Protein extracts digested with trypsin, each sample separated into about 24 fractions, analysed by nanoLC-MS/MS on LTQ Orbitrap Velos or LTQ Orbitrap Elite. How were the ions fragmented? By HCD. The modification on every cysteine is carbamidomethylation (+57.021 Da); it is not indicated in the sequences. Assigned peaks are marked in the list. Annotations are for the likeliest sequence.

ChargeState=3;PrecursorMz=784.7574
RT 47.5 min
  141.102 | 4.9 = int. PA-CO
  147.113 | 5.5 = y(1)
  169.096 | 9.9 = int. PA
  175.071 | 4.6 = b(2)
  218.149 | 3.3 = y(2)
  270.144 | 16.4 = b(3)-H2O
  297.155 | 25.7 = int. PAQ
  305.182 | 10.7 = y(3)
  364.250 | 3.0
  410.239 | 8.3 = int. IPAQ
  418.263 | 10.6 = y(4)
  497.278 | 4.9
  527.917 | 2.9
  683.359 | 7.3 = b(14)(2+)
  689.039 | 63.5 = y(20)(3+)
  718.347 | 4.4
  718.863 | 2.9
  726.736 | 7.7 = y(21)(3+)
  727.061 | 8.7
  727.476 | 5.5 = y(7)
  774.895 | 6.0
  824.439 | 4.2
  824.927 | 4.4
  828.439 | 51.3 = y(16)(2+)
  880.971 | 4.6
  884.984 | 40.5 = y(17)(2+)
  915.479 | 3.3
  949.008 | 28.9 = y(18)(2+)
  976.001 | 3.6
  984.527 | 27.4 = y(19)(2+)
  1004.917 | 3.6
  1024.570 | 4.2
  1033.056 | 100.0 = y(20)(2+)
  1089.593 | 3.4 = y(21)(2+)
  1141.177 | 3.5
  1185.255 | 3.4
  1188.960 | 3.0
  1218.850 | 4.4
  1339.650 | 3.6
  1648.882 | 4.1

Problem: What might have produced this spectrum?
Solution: SSIPAQISPEGRAAMEPIVISAK
Match confidence: 0.99